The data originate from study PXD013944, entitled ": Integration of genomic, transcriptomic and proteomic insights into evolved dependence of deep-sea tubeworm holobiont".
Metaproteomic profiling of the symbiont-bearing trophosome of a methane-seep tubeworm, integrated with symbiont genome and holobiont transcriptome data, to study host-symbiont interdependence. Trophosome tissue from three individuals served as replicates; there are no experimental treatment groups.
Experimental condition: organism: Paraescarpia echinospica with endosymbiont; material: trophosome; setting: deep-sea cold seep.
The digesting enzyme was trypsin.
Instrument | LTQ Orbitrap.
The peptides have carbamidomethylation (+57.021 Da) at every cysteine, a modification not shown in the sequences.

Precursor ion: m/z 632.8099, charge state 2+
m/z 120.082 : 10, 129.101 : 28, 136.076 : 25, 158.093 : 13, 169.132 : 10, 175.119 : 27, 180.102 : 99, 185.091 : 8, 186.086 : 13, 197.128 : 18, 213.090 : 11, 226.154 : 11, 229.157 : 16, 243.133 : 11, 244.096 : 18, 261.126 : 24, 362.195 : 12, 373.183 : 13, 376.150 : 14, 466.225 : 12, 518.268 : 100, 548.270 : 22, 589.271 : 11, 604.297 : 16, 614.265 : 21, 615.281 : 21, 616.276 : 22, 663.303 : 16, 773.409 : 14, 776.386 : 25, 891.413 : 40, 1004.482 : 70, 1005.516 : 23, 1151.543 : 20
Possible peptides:
  IM[Oxidation]LDLDGTENK	99%
Formula: C52H89N13O21S
Matched intensity: 29%
Bond coverage: 6 of 10
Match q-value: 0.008
Neutral mass: 1263.605 Da
Fragment matches: b2-CH4SO 197.128, b2 261.126, y5 548.270, y6 663.303, y7 776.386, y8 891.413, y9 1004.482, y10 1151.543